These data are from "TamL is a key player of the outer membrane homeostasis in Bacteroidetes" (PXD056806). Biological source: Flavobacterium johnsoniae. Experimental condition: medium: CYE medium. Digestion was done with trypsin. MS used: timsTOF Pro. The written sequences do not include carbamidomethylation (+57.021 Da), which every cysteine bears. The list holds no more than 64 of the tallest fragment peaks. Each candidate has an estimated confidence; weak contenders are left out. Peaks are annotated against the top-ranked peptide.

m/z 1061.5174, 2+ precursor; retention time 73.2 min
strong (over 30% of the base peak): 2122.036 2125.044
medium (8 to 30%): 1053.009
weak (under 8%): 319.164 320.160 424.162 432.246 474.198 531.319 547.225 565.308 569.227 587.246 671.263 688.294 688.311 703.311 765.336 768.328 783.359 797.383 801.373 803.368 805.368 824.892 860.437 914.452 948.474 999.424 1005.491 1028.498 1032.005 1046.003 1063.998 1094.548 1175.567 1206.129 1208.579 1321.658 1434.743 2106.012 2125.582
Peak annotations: 319.164 (y(3) +DGK) | 432.246 (y(4) +I) | 531.319 (y(5) +V) | 860.437 (y(8) +DDV) | 1094.548 (y(10) +FS) | 1208.579 (y(11) +N) | 1321.658 (y(12) +I) | 1434.743 (y(13) +I) | 587.246 (b(6)) | 688.294 (b(7) +T) | 801.373 (b(8) +I) | 914.452 (b(9) +I) | 1028.498 (b(10) +N) | 1175.567 (b(11) +F) | 569.227 (b(6)-H2O) | 671.263 (b(7)-NH3) | 783.359 (b(8)-H2O) | 1053.009 (p-NH3^2) | 2122.036 (p)
Leading candidate: TGANENTIINFSDDVVIDGK
Conf.: 99%
Modified residues: none
Chemical formula: C90H144N24O35
Monoisotopic mass: 2121.0226 Da
Precursor error: -1.1 ppm
Explained intensity: 55%
Cleavages seen: 10 of 19
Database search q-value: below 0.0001
Precursor neutral mass: 2121.020 Da